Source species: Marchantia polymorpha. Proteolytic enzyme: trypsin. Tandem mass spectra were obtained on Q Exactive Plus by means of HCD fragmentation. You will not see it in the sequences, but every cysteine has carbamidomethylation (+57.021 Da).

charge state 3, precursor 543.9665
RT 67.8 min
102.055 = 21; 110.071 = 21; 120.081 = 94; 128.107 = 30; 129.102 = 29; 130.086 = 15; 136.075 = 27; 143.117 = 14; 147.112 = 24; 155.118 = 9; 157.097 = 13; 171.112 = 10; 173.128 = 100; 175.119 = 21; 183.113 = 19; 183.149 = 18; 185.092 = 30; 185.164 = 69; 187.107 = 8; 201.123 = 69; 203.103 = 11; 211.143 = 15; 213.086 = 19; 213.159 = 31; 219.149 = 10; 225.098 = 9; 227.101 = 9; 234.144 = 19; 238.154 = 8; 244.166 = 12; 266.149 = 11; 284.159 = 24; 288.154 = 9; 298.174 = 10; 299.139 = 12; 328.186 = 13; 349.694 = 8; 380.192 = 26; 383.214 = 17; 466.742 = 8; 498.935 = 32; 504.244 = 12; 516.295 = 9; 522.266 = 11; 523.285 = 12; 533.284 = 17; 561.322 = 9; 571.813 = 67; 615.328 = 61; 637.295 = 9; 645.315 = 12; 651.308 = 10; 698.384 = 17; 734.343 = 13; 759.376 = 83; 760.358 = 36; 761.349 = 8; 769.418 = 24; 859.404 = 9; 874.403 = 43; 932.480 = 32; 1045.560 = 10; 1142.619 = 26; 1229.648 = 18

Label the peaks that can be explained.
173.128 -> a2 | 201.123 -> b2 | 571.813 -> y10 2+ | 615.328 -> y11 2+ | 932.480 -> y8 | 185.092 -> internal-SP | 129.102 -> y1-H2O | 136.075 -> immonium Y | 1142.619 -> y10 | 284.159 -> b3-H2O | 147.112 -> y1 | 769.418 -> y7 | 110.071 -> immonium H | 234.144 -> y2 | 183.113 -> b2-H2O | 183.149 -> internal-PL-CO | 1229.648 -> y11 | 698.384 -> y6 | 211.143 -> internal-PL | 130.086 -> y1-NH3 | 157.097 -> internal-SP-CO | 523.285 -> y9 2+ | 203.103 -> internal-TT | 1045.560 -> y9 | 298.174 -> internal-SPL | 288.154 -> internal-TVS | 561.322 -> y5 | 466.742 -> y8 2+ | 349.694 -> y6 2+ | 187.107 -> internal-VS

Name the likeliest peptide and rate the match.
VTTVSPLYAHDVLSK
ID confidence: 99%
Other candidates: n/a
Probable co-eluting peptide: VLDPENPFR [z=2] - 175.119 -> y1 | 213.159 -> b2 | 328.186 -> b3 | 533.284 -> y4 | 759.376 -> y6 | 874.403 -> y7